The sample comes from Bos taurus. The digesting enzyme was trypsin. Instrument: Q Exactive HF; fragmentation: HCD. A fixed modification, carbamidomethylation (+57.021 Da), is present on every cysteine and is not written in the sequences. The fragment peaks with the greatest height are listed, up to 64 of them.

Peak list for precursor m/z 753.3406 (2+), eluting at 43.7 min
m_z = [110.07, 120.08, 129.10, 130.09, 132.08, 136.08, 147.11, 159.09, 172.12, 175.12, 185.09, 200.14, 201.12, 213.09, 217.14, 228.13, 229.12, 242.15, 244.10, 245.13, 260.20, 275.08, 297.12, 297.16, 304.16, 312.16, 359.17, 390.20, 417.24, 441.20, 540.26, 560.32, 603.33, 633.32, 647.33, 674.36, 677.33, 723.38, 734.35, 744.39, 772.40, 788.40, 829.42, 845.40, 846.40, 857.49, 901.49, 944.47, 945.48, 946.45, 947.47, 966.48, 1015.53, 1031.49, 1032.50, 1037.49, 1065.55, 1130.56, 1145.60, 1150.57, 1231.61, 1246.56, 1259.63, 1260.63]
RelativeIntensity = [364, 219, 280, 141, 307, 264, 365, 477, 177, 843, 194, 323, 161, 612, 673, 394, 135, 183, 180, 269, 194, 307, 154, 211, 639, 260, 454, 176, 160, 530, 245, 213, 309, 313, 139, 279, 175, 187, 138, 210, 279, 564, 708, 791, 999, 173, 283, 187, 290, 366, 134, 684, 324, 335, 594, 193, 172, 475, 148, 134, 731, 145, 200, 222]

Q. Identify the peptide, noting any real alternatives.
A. NCTDNLNAWLER 0.99

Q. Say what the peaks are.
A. 175.12 [y1], 304.16 [y2], 417.24 [y3], 603.33 [y4], 674.36 [y5], 788.40 [y6], 901.49 [y7], 1015.53 [y8], 1130.56 [y9], 1231.61 [y10], 275.08 [b2], 159.09 [W immonium]
Further peaks fit a co-eluting peptide: MINLSVPDTIDER [z=2] - 245.13 [b2], 359.17 [b3], 633.32 [y5], 845.40 [y7], 944.47 [y8]